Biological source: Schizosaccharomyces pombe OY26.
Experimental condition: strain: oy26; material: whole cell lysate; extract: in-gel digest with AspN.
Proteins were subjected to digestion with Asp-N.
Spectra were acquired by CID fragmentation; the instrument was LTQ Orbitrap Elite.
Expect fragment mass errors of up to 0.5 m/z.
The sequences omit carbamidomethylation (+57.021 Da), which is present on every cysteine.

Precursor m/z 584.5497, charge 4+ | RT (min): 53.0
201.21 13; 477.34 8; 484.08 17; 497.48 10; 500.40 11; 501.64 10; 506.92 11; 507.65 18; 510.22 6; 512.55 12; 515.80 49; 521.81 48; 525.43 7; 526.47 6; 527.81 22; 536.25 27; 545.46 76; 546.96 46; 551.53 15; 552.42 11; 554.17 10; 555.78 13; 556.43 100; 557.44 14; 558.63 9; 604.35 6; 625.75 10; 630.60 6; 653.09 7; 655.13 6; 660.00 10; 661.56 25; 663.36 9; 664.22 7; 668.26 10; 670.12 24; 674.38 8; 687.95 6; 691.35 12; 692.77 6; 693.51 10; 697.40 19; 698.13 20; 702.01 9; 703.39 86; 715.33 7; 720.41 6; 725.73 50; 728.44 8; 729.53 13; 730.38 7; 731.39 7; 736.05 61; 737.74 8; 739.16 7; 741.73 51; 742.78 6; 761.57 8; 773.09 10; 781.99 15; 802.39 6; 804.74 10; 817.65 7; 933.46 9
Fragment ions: 477.34 -> y4, 761.57 -> y6, 933.46 -> y8, 663.36 -> y11++, 720.41 -> y12++, 804.74 -> y14++, 703.39 -> y18+++, 728.44 -> b6, 702.01 -> b12++, 201.21 -> a2
Suggested sequence: DLSQRKPANNFMATQRCGKL, probability 98%
Mods: only the fixed ones
Formula: C97H163N33O30S2
Calculated monoisotopic mass: 2334.1685 Da
Share of listed intensity explained: 14%
Protein match: Uba3-binding protein but2 (but2, P87167)
Location: 137-156
Order not fixed by the main ion series: D1-L2, S3-K6, P7-A8, N10-M12, A13-T14, Q15-R16, C17-L20